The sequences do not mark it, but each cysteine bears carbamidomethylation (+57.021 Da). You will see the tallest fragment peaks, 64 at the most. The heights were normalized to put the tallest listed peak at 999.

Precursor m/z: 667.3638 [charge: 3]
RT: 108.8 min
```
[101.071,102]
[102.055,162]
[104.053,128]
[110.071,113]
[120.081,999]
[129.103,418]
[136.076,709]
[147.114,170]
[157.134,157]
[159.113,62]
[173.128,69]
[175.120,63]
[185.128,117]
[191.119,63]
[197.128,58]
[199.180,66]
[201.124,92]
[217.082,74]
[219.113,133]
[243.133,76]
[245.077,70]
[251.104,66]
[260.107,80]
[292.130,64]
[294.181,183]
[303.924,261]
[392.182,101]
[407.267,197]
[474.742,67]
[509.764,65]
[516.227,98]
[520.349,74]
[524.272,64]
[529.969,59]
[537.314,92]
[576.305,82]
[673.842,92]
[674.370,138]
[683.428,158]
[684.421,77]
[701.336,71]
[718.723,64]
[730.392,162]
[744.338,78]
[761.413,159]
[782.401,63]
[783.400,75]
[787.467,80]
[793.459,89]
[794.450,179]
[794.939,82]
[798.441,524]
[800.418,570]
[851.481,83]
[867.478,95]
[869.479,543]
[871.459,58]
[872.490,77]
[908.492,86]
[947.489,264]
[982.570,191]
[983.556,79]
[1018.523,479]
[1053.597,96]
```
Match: KLDQDTVFALAN(+0.98)YILFK
Reliability: 0.98
Alternative assignments: none
PTMs: deamidation on N12 | Error: +1.5 ppm | Backbone bonds with an ion: 9 of 16 | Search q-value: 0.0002 | Precursor neutral mass: 1999.070 Da
Fragment ions:
  101.071 imm Q
  120.081 imm F
  129.103 y1-18
  136.076 imm Y
  147.114 y1
  157.134 internal AL-28
  173.128 internal TV-28
  185.128 internal AL
  191.119 internal FA-28
  201.124 internal TV
  217.082 internal DT
  219.113 internal FA
  294.181 y2
  392.182 internal N(+0.98)YI
  407.267 y3
  509.764 b9^2
  520.349 y4
  782.401 b7-18
  783.400 b7-17
  798.441 y6
  800.418 b7
  869.479 y7
  947.489 b8
  982.570 y8
  1018.523 b9
  1053.597 y9

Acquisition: Sample origin: Mus musculus. The sample: genotype: wild type; health: healthy. Protein digestion was performed with trypsin. MS/MS on Q Exactive HF-X, fragmentation by HCD.